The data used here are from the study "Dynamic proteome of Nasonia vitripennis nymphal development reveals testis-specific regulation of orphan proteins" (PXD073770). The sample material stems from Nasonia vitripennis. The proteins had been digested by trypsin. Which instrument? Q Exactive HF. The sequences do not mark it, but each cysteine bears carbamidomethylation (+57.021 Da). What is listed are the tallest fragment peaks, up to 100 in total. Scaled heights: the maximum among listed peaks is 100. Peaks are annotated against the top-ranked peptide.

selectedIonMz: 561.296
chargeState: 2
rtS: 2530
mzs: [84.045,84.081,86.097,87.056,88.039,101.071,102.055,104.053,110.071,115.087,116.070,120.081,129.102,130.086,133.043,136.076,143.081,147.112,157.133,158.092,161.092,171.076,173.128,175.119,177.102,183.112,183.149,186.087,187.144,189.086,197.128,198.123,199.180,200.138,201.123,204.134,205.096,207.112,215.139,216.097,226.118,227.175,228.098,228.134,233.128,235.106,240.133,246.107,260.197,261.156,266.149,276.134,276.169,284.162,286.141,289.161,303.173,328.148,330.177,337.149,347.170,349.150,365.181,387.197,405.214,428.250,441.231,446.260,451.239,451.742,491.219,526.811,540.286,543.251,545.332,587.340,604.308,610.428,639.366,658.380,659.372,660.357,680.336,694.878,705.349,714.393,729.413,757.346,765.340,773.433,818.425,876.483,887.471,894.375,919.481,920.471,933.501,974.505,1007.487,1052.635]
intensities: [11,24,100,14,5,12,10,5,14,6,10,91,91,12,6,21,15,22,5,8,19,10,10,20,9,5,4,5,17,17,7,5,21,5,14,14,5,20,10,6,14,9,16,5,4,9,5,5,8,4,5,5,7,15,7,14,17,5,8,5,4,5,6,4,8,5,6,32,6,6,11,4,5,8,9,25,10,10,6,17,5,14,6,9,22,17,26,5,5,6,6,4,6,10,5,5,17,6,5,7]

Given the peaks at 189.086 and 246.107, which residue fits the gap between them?
The two peaks differ by 57.021; this matches glycine (G), residue mass 57.021.

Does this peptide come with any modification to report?
Nope.

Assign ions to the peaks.
mz,ion
147.112,y(1) +K
260.197,y(2) +I
587.340,y(5) +PTE
658.380,y(6) +A
729.413,y(7) +A
876.483,y(8) +F
933.501,y(9) +G
189.086,b(2) +ST
246.107,b(3) +G
129.102,y(1)-H2O
130.086,y(1)-NH3
171.076,b(2)-H2O
228.098,b(3)-H2O
161.092,a(2)
240.133,internal AAP
276.134,internal GFA
328.148,internal PTE
347.170,internal GFAA
441.231,internal PTEI
84.045,E-H2O immonium
84.081,K-NH3 immonium
86.097,L/I immonium
102.055,E immonium
120.081,F immonium

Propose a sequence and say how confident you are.
1. STGFAAPTEIK (prob. 0.99)
Another precursor seems to contribute: LSTLTLSDNR/2 at m/z 560.30, with y(1) 175.119, b(2) 201.123, y(2) 289.161, y(4) 491.219, y(5) 604.308, y(6) 705.349, y(8) 919.481